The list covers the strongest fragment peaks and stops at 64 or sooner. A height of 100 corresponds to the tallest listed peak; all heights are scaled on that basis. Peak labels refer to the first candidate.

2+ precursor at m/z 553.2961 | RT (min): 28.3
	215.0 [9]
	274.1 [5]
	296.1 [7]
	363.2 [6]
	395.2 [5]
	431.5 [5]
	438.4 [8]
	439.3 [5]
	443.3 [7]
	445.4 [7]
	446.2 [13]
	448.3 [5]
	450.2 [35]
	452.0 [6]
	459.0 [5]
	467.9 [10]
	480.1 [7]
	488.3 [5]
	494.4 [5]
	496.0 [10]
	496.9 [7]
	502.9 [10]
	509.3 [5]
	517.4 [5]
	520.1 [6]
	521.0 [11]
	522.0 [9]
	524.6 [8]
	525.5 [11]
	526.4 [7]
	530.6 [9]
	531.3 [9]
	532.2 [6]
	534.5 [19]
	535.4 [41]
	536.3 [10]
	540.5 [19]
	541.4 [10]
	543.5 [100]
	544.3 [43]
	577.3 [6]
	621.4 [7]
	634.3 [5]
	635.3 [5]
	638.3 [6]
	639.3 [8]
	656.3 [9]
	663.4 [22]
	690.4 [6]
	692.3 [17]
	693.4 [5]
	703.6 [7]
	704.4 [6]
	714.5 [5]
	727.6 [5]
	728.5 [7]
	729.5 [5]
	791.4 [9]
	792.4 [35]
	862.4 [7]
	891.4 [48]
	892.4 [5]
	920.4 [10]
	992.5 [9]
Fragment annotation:
363.2 → y3 +TSR
450.2 → y4 +S
663.4 → y6 +NV
792.4 → y7 +E
891.4 → y8 +V
446.2 → y8++
992.5 → y9 +T
215.0 → b2 +IT
443.3 → b4 +VE
656.3 → b6 +NV
531.3 → y5-H2O
296.1 → b3-H2O
638.3 → b6-H2O
639.3 → b6-NH3
892.4 → y8 13C
Best hit: ITVENVSTSR
Confidence: 99%
Alternatives: none close
Modifications: none
Calculated monoisotopic mass: 1104.5775 Da
Mass error: +0.1 ppm
Share of listed intensity explained: 30%
Bonds covered: 6 of 9
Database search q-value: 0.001
Neutral mass: 1104.578 Da

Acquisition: Cleavage enzyme: trypsin. Fragment spectra were generated by CID and measured on LTQ Orbitrap Velos. Fragment m/z values are accurate only to about 0.5.